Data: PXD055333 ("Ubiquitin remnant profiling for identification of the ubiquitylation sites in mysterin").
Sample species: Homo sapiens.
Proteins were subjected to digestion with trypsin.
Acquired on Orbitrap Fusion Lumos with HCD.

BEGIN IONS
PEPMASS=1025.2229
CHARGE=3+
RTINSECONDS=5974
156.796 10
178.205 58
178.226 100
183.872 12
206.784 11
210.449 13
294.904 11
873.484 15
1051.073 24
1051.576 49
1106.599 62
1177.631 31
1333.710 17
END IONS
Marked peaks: y9 = 1106.599 | y10 +A = 1177.631 | y12 +GV = 1333.710 | b7 = 873.484 | b9-H2O = 1051.576
Rank 1: LPFK[GG]ATTPVIM[Oxidation]VGPGTGVAPFIGFIQER (low)